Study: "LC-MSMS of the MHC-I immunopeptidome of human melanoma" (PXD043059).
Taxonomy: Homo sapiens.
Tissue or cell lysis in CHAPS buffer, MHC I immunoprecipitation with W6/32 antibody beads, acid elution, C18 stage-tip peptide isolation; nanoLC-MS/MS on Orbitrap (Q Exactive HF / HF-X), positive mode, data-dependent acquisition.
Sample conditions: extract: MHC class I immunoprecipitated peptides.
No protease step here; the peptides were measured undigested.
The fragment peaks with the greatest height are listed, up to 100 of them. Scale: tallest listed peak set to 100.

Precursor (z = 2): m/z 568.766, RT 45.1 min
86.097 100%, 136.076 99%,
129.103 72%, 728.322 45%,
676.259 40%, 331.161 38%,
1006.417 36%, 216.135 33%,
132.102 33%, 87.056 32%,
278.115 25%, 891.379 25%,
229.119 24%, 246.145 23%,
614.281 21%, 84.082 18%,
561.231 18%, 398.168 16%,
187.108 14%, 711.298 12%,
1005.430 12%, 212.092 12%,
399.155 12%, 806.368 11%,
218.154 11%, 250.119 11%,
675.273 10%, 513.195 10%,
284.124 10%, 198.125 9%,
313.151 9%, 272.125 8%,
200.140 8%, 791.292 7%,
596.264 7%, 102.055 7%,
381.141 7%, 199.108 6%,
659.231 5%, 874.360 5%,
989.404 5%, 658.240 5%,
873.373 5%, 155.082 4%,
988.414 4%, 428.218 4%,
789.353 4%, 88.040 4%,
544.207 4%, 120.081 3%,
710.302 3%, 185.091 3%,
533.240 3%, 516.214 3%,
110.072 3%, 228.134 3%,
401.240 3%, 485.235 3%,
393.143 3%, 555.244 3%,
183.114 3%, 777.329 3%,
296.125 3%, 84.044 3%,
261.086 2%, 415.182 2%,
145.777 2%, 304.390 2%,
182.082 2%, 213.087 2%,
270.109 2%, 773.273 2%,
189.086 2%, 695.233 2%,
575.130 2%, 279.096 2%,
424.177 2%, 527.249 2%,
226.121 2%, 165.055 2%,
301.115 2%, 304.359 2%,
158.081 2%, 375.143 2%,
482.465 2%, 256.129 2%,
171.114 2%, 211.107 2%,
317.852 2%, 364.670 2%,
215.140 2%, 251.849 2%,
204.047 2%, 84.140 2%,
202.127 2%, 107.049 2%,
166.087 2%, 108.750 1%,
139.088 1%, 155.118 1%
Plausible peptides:
#1 SKDPGENYNL	99%
Modified residues: none | Explained intensity: 67% | Bond coverage: 8 of 9 | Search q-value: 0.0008 | From protein: Arylsulfatase A (ARSA, P15289) | Observed mass: 1135.517 Da
What each peak is:
84.044 → immonium E-H2O
84.082 → immonium K-NH3
86.097 → immonium L/I
87.056 → immonium N
88.040 → immonium D
102.055 → immonium E
132.102 → y1
136.076 → immonium Y
155.082 → internal PG
185.091 → internal DP-CO
198.125 → b2-H2O
199.108 → b2-NH3
213.087 → internal DP
216.135 → b2
228.134 → y2-H2O
229.119 → y2-NH3
246.145 → y2
250.119 → internal NY-CO
270.109 → internal DPG
278.115 → internal NY
284.124 → internal PGE
301.115 → internal GEN
313.151 → b3-H2O
331.161 → b3
364.670 → b7²⁺
398.168 → internal PGEN
399.155 → internal DPGE
428.218 → b4
485.235 → b5
561.231 → internal PGENY
596.264 → b6-H2O
614.281 → b6
675.273 → internal PGENYN
711.298 → b7-NH3
728.322 → b7
806.368 → y7
873.373 → b8-H2O
874.360 → b8-NH3
891.379 → b8
1005.430 → b9